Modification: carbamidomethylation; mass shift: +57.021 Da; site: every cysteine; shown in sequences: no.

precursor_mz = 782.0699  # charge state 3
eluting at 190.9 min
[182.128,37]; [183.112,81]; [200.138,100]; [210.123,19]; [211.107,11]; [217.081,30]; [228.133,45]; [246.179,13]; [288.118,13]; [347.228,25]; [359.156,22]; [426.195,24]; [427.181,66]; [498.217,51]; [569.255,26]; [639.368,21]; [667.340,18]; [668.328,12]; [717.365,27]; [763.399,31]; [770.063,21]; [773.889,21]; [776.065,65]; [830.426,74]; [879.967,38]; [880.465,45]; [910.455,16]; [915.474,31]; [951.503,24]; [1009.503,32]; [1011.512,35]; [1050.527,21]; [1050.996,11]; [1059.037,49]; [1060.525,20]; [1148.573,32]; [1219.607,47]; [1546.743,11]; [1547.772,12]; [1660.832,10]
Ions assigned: a2 200.138, y15^2 830.426, b4-17 427.181, prec-18^3 776.065, b5-17 498.217, y20^2 1059.037, y11 1219.607, y16^2 iso1 880.465, b2 228.133, y16^2 879.967, y9 1011.512, y10 1148.573, b10-17 1009.503, y7 763.399, y17^2 915.474, int. TD 217.081, b6-17 569.255, y3 347.228, b4-18 426.195, int. TDAA 359.156, y14^2 773.889, y20-17^2 1050.527, b2-18 210.123, b13^2 667.340, y8 910.455, y2 246.179, int. TDA 288.118, b7-17 668.328, y14 1546.743, b2-17 211.107
Best candidate: QVTDAAVLNNVAHTFGLMDTVK
ID confidence: 0.99
Molecular formula: C102H166N28O33S; Theoretical neutral mass: 2343.1893 Da; Precursor error: -0.6 ppm; Explained intensity: 79%; Backbone bonds with an ion: 12 of 21; Source protein: Glucocorticoid modulatory element-binding protein 1 (GMEB1, Q9Y692); Organism: Homo sapiens; Observed mass: 2343.188 Da

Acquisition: Sample from Homo sapiens. Sample conditions: strain: K562; treatment: none (nuclear proteome); extract: nuclear extract, FASP digest; method: label-free, SAX fractionation; fraction: SAX pH 4. Peptides were fragmented with HCD.